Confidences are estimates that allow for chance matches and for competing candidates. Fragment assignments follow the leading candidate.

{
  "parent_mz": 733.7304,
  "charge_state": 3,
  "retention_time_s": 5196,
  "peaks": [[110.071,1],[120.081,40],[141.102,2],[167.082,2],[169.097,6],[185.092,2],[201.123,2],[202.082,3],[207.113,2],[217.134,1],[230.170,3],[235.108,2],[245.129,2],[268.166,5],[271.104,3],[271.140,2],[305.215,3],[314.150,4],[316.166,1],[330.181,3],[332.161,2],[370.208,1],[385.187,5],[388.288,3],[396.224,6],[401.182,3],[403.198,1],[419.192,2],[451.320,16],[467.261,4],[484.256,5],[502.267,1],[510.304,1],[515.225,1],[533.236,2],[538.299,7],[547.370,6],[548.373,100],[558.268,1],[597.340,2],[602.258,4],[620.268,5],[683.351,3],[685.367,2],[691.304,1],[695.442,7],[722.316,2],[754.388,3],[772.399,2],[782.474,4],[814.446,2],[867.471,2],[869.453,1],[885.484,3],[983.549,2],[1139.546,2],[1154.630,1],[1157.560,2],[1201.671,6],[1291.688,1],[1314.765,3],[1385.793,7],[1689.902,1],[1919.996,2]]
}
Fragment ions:
mz,ion
451.320,y1+ +K(tmtpro)
548.373,y2+ +P
695.442,y3+ +F
782.474,y4+ +S
983.549,y6+ +SN
201.123,b2+ +IS
814.446,b8+
885.484,b9+ +A
869.453,y14-NH3++
330.181,b3-H2O+
597.340,b6-H2O+
867.471,b9-H2O+
141.102,int(PA-CO)
167.082,int(PS-H2O)
169.097,int(PA)
185.092,int(PS)
202.082,int(SN)
207.113,int(SF-CO)
217.134,int(FP-CO)
235.108,int(SF)
245.129,int(FP)
268.166,int(PAV)
271.140,int(QAA)
314.150,int(SFP-H2O)
316.166,int(FPA)
332.161,int(SFP)
370.208,int(AVQA)
396.224,int(PAVQ)
403.198,int(SFPA)
419.192,int(PSFS)
467.261,int(PAVQA)
533.236,int(PSFSN)
538.299,int(PAVQAA)
620.268,int(PSFSNS)
120.081,F immonium
305.215,intact tag
Hits:
1) ISFPAVQAAPSFSNSFPK(tmtpro) | good
Modified residues: a TMTpro tag on K18
Calculated monoisotopic mass: 2198.1696 Da
Precursor error: -0.1 ppm
Cleavages seen: 8 of 17
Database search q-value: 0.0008
Protein: Tryptophan--tRNA ligase, cytoplasmic (Wars1, Q6P7B0)
Location: 282-299
Observed mass: 2198.169 Da

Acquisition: Sample organism: Rattus norvegicus. Recorded for this sample: material: hippocampus; time: young adult (8 weeks old at start); tmt mix: ethanol gavage and water gavage rats; fraction: 11. Proteins were proteolysed with trypsin. Mass spectrometer used: Q Exactive HF.